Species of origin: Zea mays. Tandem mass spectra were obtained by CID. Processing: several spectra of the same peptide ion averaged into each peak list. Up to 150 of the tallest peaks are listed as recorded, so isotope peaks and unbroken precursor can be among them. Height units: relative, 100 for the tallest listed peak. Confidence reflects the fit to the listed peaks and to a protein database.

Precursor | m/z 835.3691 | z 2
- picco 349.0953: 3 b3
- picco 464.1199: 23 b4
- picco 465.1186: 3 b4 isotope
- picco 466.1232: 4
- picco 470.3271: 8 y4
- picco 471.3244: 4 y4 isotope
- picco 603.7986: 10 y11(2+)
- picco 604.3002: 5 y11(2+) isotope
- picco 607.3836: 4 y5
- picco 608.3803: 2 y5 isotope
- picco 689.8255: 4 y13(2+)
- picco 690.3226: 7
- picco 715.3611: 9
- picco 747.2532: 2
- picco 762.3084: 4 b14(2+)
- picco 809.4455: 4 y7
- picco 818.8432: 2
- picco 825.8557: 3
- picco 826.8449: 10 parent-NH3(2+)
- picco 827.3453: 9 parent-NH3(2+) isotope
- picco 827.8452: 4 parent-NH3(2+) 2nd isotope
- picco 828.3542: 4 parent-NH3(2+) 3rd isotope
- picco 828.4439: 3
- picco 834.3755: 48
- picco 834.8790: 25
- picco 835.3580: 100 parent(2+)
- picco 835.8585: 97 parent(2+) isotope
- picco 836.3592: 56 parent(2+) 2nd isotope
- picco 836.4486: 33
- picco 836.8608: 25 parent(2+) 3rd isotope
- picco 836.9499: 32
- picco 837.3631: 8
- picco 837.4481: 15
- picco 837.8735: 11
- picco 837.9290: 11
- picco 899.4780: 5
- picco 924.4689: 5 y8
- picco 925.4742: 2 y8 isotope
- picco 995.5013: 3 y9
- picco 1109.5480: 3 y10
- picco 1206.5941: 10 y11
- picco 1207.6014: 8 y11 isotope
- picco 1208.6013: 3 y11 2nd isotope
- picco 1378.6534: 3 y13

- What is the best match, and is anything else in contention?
  C(cam)MGDPNADSDHPLLK - 0.99

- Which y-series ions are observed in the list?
  y4, y5, y7, y8, y9, y10, y11 and y13.